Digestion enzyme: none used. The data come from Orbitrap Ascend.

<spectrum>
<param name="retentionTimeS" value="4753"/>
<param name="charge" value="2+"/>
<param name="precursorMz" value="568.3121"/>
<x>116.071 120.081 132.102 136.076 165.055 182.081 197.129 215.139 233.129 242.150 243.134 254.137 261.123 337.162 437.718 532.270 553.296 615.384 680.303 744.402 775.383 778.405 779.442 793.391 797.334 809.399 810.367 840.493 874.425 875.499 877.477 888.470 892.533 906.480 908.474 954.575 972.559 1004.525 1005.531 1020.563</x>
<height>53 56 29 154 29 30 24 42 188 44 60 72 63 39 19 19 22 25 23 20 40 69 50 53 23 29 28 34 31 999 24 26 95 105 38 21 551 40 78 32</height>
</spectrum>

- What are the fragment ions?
  132.102 → y1
615.384 → y5
875.499 → y7
972.559 → y8
261.123 → b2
1004.525 → b8
233.129 → a2
744.402 → int(PYERVV)
136.076 → imm(Y)

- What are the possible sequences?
  YPPYERVVL
ID confidence: good

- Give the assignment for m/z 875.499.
  That's y7 at m/z 875.499, in other words the last 7 residues (PYERVVL), charge 1+.

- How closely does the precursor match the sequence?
  Calculated m/z: 568.3109; error: +2.0 ppm.

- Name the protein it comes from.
  Tight junction protein ZO-3 (TJP3, O95049), residues 604 to 612.

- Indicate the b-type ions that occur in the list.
  b2 and b8.